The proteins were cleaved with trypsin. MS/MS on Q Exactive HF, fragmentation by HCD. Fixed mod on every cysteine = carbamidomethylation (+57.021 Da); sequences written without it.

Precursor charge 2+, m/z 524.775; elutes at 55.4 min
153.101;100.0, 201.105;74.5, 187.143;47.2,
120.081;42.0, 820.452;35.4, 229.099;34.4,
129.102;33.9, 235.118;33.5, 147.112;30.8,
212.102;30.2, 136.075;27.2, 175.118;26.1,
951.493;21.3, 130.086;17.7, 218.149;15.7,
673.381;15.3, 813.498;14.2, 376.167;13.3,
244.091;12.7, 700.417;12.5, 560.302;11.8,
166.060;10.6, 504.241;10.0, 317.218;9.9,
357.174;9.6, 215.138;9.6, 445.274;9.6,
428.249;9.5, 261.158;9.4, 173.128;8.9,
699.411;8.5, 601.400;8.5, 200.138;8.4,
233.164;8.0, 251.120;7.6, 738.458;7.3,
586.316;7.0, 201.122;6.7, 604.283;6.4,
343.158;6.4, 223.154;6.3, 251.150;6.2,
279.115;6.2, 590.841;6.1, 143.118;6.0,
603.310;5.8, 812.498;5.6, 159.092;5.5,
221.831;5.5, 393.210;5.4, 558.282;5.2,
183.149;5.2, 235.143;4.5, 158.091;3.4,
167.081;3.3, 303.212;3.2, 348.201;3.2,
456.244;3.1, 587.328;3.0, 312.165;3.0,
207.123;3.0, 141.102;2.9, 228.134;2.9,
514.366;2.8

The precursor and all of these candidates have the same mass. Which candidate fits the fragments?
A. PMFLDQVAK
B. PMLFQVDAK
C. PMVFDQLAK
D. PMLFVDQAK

A (PMFLDQVAK). Series b and y, matched ions: 11 for A, 6 for B, 5 for C and 6 for D.

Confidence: 99%
Fragment matches:
mz,ion
147.112,y(1) +K
218.149,y(2) +A
317.218,y(3) +V
445.274,y(4) +Q
560.302,y(5) +D
673.381,y(6) +L
820.452,y(7) +F
951.493,y(8) +M
229.099,b(2) +PM
376.167,b(3) +F
604.283,b(5) +LD
129.102,y(1)-H2O
130.086,y(1)-NH3
200.138,y(2)-H2O
201.122,y(2)-NH3
428.249,y(4)-NH3
201.105,a(2)
343.158,int(DQV)
357.174,int(LDQ)
456.244,int(LDQV)
504.241,int(FLDQ)
120.081,imm. F